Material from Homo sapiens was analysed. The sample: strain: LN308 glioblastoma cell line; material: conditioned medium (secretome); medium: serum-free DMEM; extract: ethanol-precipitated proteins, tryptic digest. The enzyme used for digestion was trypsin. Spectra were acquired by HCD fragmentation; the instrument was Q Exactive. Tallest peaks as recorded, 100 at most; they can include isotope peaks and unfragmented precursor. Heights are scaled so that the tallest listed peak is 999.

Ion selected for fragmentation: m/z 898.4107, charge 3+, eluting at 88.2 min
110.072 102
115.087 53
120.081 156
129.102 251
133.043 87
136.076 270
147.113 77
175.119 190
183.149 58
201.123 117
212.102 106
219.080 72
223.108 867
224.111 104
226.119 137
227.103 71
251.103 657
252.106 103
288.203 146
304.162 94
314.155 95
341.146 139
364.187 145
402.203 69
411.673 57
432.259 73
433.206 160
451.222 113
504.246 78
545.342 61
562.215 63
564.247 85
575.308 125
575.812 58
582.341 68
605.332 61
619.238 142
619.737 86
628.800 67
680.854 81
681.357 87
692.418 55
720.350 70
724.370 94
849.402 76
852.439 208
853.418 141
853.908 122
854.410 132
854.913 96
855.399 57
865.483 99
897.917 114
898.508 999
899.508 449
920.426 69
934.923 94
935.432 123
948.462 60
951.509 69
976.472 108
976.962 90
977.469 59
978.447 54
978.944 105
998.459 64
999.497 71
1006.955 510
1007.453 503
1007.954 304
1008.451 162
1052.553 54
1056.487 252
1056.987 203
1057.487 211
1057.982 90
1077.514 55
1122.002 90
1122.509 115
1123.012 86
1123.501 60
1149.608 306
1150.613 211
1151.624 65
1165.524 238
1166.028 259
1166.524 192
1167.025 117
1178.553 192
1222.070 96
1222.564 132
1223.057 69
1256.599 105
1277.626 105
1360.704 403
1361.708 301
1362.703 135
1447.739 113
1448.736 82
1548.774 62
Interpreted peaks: y1 +R 175.119, y2 +E 304.162, y3 +K 432.259, y4 +L 545.342, y6 +C[Carbamidomethyl]F 852.439, y7 +V 951.509, y8 +T 1052.553, y9 +P 1149.608, y9++ 575.308, y11 +PN 1360.704, y11++ 680.854, y12 +S 1447.739, y12++ 724.370, y13 +T 1548.774, y15++ +C[Carbamidomethyl]C[Carbamidomethyl] 934.923, y16++ +S 978.447, y17++ +G 1006.955, y18++ +V 1056.487, y19++ +M 1122.002, y20++ +S 1165.524, y21++ +L 1222.070, b2 +SY 251.103, b3 +L 364.187, b4 +S 451.222, b4-H2O 433.206, b5-H2O 564.247, a2 223.108, internal LS 201.123, internal PN 212.102, internal SM 219.080, imm(F) 120.081, imm(C(cam)) 133.043, imm(Y) 136.076, a2 isotope 224.111, b2 isotope 252.106, y9++ isotope 575.812, y11++ isotope 681.357, y15++ isotope 935.432, y16++ isotope 978.944, y17++ isotope 1007.453, y17++ 2nd isotope 1007.954, y17++ 3rd isotope 1008.451, y18++ isotope 1056.987, y18++ 2nd isotope 1057.487, y18++ 3rd isotope 1057.982, y19++ isotope 1122.509, y19++ 2nd isotope 1123.012, y9 isotope 1150.613, y9 2nd isotope 1151.624, y20++ isotope 1166.028, y20++ 2nd isotope 1166.524, y20++ 3rd isotope 1167.025, y21++ isotope 1222.564, y21++ 2nd isotope 1223.057, y11 isotope 1361.708, y11 2nd isotope 1362.703, y12 isotope 1448.736
Best candidate: SYLSMVGSC[Carbamidomethyl]C[Carbamidomethyl]TSPNPTVC[Carbamidomethyl]FLKER (0.99)
Modifications: carbamidomethylation on C9, carbamidomethylation on C10 and carbamidomethylation on C18
Molecular formula: C113H181N31O37S4
Share of listed intensity explained: 65%
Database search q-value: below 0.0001
Order taken from the database: S1-Y2, P13-N14, C18-F19